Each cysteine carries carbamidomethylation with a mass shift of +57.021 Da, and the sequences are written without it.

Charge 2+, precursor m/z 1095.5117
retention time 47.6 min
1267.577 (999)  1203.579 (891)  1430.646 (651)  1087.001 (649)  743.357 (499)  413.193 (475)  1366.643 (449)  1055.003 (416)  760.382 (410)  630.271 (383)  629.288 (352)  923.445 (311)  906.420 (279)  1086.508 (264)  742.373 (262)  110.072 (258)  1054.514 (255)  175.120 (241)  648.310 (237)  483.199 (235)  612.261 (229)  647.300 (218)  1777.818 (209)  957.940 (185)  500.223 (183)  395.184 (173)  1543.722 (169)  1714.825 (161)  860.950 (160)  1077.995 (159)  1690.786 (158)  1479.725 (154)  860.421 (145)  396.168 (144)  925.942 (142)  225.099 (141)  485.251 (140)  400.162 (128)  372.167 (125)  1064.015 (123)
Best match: QFHSFIYPYM(ox)ANGSLQDR
Match confidence: fairly confident
Mods: oxidation on M10; Calculated mass: 2189.0000 Da; Mass error: +4.0 ppm; Residues whose order the peaks leave open: Q1-F2, P8-M10, A11-D17
Assigned peaks: 110.072 is H immonium, 175.120 is y1, 225.099 is int HS, 372.167 is int FHS, 395.184 is b3-18, 396.168 is b3-17, 413.193 is b3, 483.199 is b4-17, 485.251 is int HSFI, 500.223 is b4, 629.288 is b5-18, 630.271 is b5-17, 647.300 is b5, 742.373 is b6-18, 743.357 is b6-17, 760.382 is b6, 860.421 is y8, 906.420 is b7-17, 923.445 is b7, 925.942 is y16-64(2+), 957.940 is y16(2+), 1086.508 is p-18(2+), 1087.001 is p-17(2+), 1203.579 is y11-64, 1267.577 is y11, 1366.643 is y12-64, 1430.646 is y12, 1479.725 is y13-64, 1543.722 is y13, 1690.786 is y14, 1777.818 is y15

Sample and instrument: Biological source: Homo sapiens. Enzyme: trypsin. For these spectra the fragmentation method was HCD.